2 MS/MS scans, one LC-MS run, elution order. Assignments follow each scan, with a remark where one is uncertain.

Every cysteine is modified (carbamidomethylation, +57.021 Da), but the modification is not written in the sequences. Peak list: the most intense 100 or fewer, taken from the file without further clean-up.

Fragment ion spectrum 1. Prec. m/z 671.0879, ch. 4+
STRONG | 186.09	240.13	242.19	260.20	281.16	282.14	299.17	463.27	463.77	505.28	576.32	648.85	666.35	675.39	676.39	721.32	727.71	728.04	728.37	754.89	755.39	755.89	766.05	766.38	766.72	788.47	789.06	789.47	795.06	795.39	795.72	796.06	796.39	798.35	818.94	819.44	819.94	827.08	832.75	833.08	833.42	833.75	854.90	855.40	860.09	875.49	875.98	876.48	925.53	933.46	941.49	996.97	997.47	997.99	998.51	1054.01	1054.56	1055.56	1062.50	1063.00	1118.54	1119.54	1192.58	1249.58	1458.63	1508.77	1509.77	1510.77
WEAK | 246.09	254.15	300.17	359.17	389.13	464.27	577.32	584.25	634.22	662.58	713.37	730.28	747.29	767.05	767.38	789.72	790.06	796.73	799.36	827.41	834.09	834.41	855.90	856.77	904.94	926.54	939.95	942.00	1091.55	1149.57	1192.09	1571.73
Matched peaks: no ion series assigned
Sequence: not identified

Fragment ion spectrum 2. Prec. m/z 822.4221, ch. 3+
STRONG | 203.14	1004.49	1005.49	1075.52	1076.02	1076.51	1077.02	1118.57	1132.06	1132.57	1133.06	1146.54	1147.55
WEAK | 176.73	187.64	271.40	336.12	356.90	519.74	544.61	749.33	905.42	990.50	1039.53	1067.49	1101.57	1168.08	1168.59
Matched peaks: 203.14 [y2]; 1101.57 [y10]; 336.12 [b3]; 749.33 [b6]; 905.42 [b8]; 1004.49 [b9]; 1075.52 [b10]; 1146.54 [b11]; 1132.06 [b21^2]; 1118.57 [a11]; 1005.49 [b9 iso1]; 1076.51 [b10 iso1]; 1132.57 [b21^2 iso1]; 1133.06 [b21^2 iso2]; 1147.55 [b11 iso1]
Sequence: N[Deamidated]GYLYHGVVAAFAESLRENGIAL
Confidence in the match: strong, 85%
Could also be: another sequence or form (very weak, 15%)

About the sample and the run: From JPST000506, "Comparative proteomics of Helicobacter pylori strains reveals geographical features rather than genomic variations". The enzyme used for digestion was trypsin.